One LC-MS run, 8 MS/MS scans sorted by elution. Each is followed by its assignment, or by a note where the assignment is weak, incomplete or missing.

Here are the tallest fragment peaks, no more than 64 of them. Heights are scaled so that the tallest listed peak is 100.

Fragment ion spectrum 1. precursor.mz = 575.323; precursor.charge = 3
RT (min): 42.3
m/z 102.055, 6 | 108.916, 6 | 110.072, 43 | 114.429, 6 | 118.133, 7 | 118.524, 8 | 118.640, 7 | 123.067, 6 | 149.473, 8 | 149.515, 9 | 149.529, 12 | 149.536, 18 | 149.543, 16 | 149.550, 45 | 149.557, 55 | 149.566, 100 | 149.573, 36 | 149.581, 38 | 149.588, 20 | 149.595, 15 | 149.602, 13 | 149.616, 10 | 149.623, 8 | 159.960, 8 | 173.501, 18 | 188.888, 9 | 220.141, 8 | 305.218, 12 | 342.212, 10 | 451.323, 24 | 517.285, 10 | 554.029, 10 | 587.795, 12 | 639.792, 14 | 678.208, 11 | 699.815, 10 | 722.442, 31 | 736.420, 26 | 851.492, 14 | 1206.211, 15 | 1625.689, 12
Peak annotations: 102.055 E immonium | 110.072 H immonium | 305.218 cleaved tag | 451.323 y1 | 587.795 b9^2 | 722.442 y4 | 736.420 b5 | 851.492 y5
Candidates, best first:
1) (tmtpro)-SVSASHEGDVK(tmtpro), 0.65

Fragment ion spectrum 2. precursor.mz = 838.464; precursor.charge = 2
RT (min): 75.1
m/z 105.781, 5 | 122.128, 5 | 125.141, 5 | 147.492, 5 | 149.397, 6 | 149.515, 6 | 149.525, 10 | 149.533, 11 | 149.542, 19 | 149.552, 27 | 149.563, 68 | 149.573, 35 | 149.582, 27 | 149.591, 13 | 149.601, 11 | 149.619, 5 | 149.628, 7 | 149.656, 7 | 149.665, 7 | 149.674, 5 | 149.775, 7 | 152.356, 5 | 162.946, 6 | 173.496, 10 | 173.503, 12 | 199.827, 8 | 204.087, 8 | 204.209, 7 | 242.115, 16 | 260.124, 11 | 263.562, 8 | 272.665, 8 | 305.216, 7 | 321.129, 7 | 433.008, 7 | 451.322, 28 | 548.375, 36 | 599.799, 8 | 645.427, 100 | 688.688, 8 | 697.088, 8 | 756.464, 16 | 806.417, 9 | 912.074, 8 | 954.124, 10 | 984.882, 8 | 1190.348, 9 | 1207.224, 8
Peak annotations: none
Candidates, best first: no peptide assigned

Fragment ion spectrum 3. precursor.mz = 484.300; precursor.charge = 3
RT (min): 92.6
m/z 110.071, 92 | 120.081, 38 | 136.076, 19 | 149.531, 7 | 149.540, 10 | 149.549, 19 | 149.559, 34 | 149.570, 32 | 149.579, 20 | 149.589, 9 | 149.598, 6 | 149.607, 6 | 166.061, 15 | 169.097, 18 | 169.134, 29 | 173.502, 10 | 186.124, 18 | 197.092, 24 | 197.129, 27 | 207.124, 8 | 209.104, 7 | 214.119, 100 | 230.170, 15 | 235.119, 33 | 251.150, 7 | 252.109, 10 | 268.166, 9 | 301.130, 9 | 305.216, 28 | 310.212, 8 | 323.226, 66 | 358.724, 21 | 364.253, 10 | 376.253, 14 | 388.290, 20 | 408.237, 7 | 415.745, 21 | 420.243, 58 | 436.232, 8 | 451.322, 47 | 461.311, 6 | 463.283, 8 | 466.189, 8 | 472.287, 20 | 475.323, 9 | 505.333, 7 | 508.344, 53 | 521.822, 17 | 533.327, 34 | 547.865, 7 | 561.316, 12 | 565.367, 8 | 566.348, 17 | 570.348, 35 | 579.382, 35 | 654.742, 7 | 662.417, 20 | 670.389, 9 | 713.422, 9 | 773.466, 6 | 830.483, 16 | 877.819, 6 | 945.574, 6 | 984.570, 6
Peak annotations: none
Candidates, best first: no confident match

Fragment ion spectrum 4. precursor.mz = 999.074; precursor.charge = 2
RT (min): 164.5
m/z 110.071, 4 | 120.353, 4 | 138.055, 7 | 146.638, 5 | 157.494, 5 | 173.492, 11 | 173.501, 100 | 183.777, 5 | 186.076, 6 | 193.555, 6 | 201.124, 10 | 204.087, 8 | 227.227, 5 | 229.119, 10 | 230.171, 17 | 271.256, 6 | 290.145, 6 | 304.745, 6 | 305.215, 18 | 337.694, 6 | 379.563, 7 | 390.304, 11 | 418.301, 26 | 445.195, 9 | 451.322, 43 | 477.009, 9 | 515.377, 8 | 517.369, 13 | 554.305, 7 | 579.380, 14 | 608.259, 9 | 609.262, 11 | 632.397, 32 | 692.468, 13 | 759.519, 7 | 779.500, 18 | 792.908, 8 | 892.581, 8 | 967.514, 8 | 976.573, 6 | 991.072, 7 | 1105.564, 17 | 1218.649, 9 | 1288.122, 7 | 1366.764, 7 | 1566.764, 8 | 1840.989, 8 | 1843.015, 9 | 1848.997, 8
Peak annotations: none
Candidates, best first: unknown

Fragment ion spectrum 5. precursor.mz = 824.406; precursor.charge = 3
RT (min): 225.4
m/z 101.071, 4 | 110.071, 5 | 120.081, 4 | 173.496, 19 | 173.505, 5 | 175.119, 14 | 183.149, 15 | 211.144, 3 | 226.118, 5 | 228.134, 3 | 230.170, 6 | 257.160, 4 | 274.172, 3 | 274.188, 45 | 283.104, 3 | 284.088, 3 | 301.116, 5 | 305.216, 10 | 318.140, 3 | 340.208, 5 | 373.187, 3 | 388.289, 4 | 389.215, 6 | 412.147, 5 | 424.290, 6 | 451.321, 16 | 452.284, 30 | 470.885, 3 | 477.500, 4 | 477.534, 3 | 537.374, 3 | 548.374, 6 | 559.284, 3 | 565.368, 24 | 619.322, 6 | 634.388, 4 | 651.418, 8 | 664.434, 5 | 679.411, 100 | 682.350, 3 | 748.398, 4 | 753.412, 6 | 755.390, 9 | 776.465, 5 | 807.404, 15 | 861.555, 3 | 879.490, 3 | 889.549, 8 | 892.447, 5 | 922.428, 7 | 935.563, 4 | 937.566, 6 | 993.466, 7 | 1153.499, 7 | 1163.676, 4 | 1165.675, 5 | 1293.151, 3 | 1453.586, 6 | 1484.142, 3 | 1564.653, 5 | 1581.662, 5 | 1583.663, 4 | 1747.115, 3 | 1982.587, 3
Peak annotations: none
Candidates, best first: none found

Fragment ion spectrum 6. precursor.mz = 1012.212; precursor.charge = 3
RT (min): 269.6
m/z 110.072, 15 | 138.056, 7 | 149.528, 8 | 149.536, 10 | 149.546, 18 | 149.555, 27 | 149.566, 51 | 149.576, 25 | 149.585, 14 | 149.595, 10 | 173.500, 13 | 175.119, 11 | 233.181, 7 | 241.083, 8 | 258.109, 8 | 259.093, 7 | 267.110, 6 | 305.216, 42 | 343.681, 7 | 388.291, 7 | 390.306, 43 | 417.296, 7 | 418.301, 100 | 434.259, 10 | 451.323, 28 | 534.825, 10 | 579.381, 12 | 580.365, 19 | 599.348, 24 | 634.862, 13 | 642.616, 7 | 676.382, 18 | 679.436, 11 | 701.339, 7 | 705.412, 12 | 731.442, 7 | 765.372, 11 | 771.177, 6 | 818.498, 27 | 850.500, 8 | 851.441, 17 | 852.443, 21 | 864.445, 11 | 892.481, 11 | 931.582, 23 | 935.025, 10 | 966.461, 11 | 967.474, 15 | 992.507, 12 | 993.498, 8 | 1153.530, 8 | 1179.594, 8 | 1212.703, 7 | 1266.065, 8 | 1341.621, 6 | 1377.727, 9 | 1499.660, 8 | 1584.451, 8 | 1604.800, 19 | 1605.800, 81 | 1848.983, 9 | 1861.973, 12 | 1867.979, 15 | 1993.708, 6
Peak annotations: none
Candidates, best first: not identified

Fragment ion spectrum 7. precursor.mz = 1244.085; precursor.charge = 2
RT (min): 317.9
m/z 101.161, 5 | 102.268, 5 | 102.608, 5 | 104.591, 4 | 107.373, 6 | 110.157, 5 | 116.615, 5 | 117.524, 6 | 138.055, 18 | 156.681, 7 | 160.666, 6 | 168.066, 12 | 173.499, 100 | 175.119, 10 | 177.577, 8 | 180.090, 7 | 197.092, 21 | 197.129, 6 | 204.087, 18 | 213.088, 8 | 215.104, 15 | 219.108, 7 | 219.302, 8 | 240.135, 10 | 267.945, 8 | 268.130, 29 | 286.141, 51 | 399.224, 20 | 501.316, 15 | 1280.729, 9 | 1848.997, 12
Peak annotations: none
Candidates, best first: unassigned

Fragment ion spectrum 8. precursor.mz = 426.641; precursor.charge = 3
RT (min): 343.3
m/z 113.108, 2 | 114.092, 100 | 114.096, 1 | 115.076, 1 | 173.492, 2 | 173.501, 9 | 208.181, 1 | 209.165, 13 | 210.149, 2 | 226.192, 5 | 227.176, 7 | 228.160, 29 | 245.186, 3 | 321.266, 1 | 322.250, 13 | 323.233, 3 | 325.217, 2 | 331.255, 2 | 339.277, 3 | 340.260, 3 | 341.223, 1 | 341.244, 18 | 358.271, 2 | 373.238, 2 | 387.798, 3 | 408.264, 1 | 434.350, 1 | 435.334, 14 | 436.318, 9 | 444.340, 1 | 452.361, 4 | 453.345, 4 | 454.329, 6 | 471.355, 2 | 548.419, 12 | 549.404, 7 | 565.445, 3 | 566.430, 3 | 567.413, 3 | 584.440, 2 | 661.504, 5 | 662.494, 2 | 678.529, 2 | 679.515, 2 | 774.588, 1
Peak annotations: none
Candidates, best first: no peptide assigned

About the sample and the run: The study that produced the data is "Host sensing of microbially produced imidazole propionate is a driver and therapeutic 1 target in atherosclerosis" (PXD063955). Species: Mus musculus. Protein digestion was performed with trypsin. Run on Orbitrap Fusion, fragmented with HCD.